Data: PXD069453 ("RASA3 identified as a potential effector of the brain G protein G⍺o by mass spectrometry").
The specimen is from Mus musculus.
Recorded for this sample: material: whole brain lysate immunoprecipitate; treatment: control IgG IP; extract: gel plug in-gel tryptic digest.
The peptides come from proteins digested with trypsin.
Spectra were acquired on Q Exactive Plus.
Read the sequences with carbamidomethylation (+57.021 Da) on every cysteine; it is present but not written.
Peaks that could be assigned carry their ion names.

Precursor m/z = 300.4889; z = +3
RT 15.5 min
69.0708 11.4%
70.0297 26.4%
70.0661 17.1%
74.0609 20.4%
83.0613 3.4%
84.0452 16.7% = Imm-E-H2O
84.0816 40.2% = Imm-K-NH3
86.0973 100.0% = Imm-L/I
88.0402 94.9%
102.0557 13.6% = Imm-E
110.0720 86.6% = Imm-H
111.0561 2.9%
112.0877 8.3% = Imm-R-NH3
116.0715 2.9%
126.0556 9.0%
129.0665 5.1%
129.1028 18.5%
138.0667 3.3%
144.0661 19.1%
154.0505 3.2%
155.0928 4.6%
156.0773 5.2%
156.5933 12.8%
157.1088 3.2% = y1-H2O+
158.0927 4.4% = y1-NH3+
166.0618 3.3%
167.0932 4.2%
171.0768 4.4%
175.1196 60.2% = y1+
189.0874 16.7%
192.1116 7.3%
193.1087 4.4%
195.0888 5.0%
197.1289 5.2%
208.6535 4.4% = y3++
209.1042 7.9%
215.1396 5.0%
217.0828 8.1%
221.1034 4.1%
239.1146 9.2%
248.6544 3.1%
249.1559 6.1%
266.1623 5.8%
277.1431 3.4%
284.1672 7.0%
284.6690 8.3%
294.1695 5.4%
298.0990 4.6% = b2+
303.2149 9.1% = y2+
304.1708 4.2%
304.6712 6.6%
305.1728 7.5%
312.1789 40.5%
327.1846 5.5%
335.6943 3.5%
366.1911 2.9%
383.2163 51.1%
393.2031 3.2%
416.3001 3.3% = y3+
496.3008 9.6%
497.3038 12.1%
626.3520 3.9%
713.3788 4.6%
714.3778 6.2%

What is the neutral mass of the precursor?
898.445 Da, from (m/z − 1.00728) × 3.

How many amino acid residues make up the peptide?
Its length is 7 residues.

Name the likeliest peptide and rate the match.
HCGELKR, fairly confident, 90%

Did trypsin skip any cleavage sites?
Yes, 1; the enzyme did not cut after K6.